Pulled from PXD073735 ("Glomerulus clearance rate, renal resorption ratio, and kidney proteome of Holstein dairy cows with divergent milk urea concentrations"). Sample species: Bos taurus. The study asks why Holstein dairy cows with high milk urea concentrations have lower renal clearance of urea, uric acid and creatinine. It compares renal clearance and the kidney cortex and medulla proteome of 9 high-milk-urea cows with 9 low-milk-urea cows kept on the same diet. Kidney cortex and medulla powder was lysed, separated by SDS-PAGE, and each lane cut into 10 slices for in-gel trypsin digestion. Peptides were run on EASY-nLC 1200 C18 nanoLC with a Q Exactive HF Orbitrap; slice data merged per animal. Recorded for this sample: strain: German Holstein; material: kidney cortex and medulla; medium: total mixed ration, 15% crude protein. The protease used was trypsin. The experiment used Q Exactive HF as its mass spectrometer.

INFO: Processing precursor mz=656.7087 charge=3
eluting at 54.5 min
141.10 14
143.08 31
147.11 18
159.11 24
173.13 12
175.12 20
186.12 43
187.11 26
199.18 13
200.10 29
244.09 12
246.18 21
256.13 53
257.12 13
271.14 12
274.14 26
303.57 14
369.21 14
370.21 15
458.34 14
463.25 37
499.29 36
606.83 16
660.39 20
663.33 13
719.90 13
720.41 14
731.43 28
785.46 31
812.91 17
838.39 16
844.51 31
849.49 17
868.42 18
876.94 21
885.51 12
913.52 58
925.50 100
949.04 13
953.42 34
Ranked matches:
- AAGAQIQGAKEVLASDLVVK (confidence 99%)
PTMs: none
Bond coverage: 11 of 19
Species: Bos taurus
Precursor neutral mass: 1967.104 Da
Peak assignments: 147.11 = y1, 246.18 = y2, 173.13 = y3++, 660.39 = y6, 731.43 = y7, 844.51 = y8, 785.46 = y15++, 849.49 = y16++, 913.52 = y18++, 949.04 = y19++, 143.08 = b2, 200.10 = b3, 271.14 = b4, 720.41 = y14-NH3++, 257.12 = GAQ internal